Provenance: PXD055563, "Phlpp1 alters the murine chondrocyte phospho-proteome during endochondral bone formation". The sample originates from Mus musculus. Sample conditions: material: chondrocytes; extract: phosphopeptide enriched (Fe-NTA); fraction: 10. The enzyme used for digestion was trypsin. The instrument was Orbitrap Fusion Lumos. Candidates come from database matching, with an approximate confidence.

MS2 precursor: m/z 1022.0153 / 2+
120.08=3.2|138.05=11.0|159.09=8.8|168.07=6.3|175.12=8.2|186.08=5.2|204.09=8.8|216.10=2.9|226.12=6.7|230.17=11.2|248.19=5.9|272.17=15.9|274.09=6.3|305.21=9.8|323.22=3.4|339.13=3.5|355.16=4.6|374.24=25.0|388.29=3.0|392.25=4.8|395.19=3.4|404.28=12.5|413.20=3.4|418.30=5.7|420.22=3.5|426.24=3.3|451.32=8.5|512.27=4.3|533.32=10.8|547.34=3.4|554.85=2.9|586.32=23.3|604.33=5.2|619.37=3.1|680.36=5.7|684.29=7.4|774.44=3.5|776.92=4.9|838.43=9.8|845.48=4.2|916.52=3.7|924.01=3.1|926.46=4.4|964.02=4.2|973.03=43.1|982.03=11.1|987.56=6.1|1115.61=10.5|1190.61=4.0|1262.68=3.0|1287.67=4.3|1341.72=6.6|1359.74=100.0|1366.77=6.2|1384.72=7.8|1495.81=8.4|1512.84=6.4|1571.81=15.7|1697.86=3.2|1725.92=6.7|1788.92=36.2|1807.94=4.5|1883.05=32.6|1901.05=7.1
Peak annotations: {"175.12": "y(1) +R", "774.44": "y(7)", "845.48": "y(8) +A", "916.52": "y(9) +A", "987.56": "y(10) +A", "1115.61": "y(12) +GA", "1262.68": "y(13) +F", "1359.74": "y(14) +P", "1571.81": "y(16) +PD", "684.29": "b(3) +[TMTpro]-S[Phospho]PD", "1341.72": "y(14)-H2O", "586.32": "b(3)-H3PO4", "973.03": "precursor-H3PO4++", "120.08": "Imm-F", "305.21": "intact tag"}
Leading candidate: [TMTpro]-S[Phospho]PDPFGAAAAQSLSLAR (prob. 99%)
PTMs: a TMTpro tag on the N-terminus and phosphorylation on S1
Formula: C80[13C]7H141N22[15N]2O30P
Error: +0.1 ppm
Explained intensity: 40%
Cleavages seen: 9 of 16
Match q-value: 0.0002
Source protein: TSC22 domain family protein 4 (Tsc22d4, Q9EQN3)
Taxon: Mus musculus
Precursor neutral mass: 2042.016 Da